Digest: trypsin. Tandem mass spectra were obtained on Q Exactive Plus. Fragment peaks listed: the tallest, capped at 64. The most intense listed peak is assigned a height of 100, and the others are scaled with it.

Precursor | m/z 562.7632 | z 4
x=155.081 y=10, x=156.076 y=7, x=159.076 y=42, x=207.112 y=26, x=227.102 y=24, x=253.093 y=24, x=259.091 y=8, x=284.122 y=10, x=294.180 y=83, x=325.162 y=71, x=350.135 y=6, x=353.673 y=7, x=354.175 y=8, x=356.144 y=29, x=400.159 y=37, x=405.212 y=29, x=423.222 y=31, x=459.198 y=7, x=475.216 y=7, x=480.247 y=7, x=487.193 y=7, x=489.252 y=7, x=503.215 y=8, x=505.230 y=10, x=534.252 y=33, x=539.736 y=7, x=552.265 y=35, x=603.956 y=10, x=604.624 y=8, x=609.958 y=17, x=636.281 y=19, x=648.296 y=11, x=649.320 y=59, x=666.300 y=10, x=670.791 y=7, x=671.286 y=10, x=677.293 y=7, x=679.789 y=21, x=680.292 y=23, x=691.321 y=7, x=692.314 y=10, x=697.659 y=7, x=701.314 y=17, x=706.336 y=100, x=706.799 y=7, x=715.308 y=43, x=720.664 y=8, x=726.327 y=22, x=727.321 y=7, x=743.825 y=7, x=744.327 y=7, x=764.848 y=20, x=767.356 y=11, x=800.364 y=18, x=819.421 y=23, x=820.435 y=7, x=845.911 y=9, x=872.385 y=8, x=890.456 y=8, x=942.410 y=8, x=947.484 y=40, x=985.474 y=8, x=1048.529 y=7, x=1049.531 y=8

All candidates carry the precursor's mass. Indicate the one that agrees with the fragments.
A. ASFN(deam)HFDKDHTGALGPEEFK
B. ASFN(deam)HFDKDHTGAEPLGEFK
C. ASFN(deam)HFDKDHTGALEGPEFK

Option A. The b and y ion matches total 20 for A, 15 for B and 16 for C.

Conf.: 95%
Fragment assignments: 155.081: int. GP, 159.076: b2, 227.102: int. PE, 253.093: int. N(deam)H, 259.091: int. EE, 284.122: int. GPE, 294.180: y2, 325.162: y5(2+), 350.135: int. SFN(deam), 353.673: y6(2+), 356.144: int. PEE, 400.159: int. FN(deam)H, 405.212: y3-H2O, 423.222: y3, 487.193: int. SFN(deam)H, 503.215: int. PEEF, 534.252: y4-H2O, 552.265: y4, 609.958: y16(3+), 648.296: y17(3+), 649.320: y5, 670.791: b12-H2O(2+), 671.286: b12-NH3(2+), 679.789: b12(2+), 680.292: b12(2+)+i, 701.314: b19(3+), 706.336: y6, 706.799: b13-NH3(2+), 715.308: b13(2+), 726.327: y19(3+), 800.364: b15(2+), 819.421: y7, 845.911: y15(2+), 890.456: y8, 947.484: y9, 1048.529: y10, 1049.531: y10+i